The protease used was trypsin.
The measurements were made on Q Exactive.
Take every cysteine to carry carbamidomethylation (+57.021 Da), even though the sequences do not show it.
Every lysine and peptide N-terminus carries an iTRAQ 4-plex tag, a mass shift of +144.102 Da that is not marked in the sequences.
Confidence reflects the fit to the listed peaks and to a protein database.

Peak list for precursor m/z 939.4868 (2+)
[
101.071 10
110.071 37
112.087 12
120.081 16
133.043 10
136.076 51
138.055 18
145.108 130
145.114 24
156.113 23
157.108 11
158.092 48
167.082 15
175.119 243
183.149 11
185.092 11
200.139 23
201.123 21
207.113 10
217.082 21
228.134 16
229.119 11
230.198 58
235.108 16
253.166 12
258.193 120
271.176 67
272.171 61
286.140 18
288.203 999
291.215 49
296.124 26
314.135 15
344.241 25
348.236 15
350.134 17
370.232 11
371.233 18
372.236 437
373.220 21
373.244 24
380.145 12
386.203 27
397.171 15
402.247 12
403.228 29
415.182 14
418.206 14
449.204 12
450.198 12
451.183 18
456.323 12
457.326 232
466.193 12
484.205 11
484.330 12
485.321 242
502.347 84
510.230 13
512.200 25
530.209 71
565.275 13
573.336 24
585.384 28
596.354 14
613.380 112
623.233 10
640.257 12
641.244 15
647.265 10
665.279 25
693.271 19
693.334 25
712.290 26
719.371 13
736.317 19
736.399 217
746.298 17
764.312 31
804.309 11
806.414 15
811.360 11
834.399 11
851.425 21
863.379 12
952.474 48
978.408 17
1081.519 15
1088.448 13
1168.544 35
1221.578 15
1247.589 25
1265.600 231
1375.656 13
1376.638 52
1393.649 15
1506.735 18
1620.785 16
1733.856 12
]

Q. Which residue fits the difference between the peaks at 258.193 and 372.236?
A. For a gap of 114.043, the match is asparagine (N), with residue mass 114.043.

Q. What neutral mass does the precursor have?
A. First m/z − 1.00728, then × 2: 1876.959 Da.

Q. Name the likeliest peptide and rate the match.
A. LNIQPSETDYAVDIR
P(correct): 0.99
Other possibilities: n/a

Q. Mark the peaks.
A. 101.07 Q immonium | 112.09 R-NH3 immonium | 136.08 Y immonium | 145.11 intact tag | 157.11 y1-H2O+ | 158.09 y1-NH3+ | 167.08 internal PS-H2O | 175.12 y1+ | 185.09 internal PS | 200.14 internal NI-CO | 201.12 internal DI-CO | 207.11 internal YA-CO | 217.08 internal SE | 228.13 internal NI | 229.12 internal DI | 230.20 a1+ | 235.11 internal YA | 258.19 b1+ | 271.18 y2-NH3+ | 286.14 internal AVD | 288.20 y2+ | 296.12 internal PSE-H2O | 314.14 internal PSE | 344.24 a2+ | 350.13 internal DYA | 372.24 b2+ | 380.15 internal TDY | 386.20 y3-NH3+ | 403.23 y3+ | 415.18 internal PSET | 449.20 internal DYAV | 451.18 internal TDYA | 457.33 a3+ | 485.32 b3+ | 530.21 internal PSETD | 573.34 y5+ | 585.38 a4+ | 596.35 b4-NH3+ | 613.38 b4+ | 693.27 internal PSETDY | 719.37 y6-NH3+ | 736.40 y6+ | 834.40 y7-NH3+ | 851.43 y7+ | 952.47 y8+ | 1081.52 y9+ | 1168.54 y10+ | 1247.59 y11-H2O+ | 1265.60 y11+ | 1375.66 y12-H2O+ | 1376.64 y12-NH3+ | 1393.65 y12+ | 1506.74 y13+ | 1620.79 y14+

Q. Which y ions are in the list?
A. y1, y2, y3, y5, y6, y7, y8, y9, y10, y11, y12, y13 and y14.